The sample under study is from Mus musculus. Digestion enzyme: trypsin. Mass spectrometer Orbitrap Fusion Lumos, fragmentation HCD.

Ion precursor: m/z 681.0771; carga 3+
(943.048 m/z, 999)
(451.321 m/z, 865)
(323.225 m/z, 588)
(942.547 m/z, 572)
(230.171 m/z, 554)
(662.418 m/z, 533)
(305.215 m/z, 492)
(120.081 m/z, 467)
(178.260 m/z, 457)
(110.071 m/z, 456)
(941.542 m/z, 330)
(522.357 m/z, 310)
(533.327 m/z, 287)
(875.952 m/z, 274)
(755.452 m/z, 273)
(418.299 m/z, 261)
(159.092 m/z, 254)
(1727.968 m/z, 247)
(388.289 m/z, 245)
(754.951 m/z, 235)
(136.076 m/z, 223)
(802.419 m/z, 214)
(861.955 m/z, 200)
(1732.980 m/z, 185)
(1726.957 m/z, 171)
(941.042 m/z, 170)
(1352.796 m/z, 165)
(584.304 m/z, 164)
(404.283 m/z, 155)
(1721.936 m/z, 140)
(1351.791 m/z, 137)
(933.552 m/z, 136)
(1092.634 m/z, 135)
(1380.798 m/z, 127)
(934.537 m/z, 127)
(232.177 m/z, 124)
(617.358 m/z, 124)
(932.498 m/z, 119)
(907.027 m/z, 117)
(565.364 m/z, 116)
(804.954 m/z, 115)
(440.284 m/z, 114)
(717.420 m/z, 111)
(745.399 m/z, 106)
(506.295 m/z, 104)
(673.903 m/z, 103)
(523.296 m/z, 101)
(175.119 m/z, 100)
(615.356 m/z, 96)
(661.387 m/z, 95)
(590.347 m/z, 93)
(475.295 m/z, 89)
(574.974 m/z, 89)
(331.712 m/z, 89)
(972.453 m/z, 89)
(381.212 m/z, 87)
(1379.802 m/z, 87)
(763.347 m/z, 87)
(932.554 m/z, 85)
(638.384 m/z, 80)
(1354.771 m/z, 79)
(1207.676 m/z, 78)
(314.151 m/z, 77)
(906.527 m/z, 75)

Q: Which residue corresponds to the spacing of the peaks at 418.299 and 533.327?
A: A residue mass of 115.027, that of aspartate (D), matches the observed gap of 115.028.

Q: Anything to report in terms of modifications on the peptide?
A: Yes, namely a TMTpro tag on the N-terminus and a TMTpro tag on K12.

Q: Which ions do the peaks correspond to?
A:
  451.321 y1 +K[+304.2071]
  565.364 y2 +N
  662.418 y3 +P
  331.712 y3^2
  1092.634 y7
  754.951 y10^2 +FLR
  418.299 b1 +[+304.2071]-L
  533.327 b2 +D
  475.295 b5^2 +FLR
  1379.802 b9
  932.554 b5-NH3
  120.081 imm. F
  305.215 tag ion
  755.452 y10^2 iso1
  1380.798 b9 iso1

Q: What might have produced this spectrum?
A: [+304.2071]-LDFLRPFSVPNK[+304.2071]
Est. probability: 99%